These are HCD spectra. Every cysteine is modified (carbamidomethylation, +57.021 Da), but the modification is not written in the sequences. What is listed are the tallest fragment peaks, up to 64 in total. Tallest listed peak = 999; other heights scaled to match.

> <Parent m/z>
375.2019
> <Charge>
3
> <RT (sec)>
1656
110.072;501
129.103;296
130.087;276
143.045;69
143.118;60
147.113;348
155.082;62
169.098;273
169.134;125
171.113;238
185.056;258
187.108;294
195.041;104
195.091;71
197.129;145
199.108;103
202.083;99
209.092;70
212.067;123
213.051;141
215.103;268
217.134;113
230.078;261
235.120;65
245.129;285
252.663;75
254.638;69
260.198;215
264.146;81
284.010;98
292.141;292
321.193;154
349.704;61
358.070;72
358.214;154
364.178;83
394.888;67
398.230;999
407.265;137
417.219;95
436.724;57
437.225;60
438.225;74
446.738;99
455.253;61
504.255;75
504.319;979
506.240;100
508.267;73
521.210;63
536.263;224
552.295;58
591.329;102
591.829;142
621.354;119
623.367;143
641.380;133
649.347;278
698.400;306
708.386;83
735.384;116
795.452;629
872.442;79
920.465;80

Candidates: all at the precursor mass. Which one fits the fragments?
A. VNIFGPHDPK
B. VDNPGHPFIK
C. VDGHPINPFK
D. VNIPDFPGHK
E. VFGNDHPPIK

It is B, VDNPGHPFIK. Counting the matched b and y ions gives 1 for A, 13 for B, 5 for C, 1 for D and 2 for E.

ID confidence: almost certain, 99%
Labelled peaks: imm H at 110.072, y1-H2O at 129.103, y1-NH3 at 130.087, y1 at 147.113, int(PG) at 155.082, a2 at 187.108, int(DN-CO) at 202.083, b2 at 215.103, int(PF-CO) at 217.134, int(DN) at 230.078, int(HP) at 235.120, int(PF) at 245.129, y4++ at 252.663, y2 at 260.198, int(PGH) at 292.141, y5++ at 321.193, y6++ at 349.704, int(PFI) at 358.214, y7++ at 398.230, y3 at 407.265, y8-NH3++ at 446.738, y8++ at 455.253, y9-NH3++ at 504.255, y4 at 504.319, int(PGHPF) at 536.263, y5 at 641.380, int(PGHPFI) at 649.347, y6 at 698.400, y7 at 795.452